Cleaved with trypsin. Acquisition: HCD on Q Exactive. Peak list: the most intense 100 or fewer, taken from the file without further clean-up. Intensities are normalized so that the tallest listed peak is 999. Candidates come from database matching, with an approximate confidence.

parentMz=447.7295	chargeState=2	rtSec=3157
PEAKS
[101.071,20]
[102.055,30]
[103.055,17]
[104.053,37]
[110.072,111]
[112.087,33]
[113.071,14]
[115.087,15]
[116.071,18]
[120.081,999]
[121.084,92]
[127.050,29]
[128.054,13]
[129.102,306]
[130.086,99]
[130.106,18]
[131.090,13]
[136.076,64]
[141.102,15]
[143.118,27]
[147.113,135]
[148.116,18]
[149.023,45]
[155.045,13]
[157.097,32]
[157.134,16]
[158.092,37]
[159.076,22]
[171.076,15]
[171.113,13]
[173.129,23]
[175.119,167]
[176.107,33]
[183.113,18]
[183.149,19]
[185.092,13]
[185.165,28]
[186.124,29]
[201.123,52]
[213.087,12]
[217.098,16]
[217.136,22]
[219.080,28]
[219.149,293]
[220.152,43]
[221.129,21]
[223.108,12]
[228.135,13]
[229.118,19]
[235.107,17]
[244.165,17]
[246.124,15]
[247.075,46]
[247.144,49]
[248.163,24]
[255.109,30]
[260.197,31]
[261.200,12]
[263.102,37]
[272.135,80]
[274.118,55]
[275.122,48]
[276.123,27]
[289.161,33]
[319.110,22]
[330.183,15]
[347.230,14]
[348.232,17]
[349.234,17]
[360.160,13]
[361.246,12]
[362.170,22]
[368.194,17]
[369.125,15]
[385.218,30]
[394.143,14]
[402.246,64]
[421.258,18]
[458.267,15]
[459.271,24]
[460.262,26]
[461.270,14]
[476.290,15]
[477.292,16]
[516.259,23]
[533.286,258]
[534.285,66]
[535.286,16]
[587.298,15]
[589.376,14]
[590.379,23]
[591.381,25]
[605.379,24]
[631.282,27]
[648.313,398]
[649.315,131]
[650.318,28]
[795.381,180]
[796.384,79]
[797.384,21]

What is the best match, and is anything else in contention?
VFDMLNR
Assignment confidence: 0.99

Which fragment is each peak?
175.119  y1 +R
289.161  y2 +N
402.246  y3 +L
533.286  y4 +M
648.313  y5 +D
795.381  y6 +F
247.144  b2 +VF
362.170  b3 +D
158.092  y1-17
272.135  y2-17
385.218  y3-17
516.259  y4-17
631.282  y5-17
219.149  a2
219.080  internal-DM-28
228.135  internal-LN
235.107  internal-FD-28
247.075  internal-DM
263.102  internal-FD
360.160  internal-DML
394.143  internal-FDM
104.053  Imm-M
112.087  Imm-R-17
120.081  Imm-F
121.084  Imm-F iso1
220.152  a2 iso1
534.285  y4 iso1
535.286  y4 iso2
649.315  y5 iso1
650.318  y5 iso2
796.384  y6 iso1
797.384  y6 iso2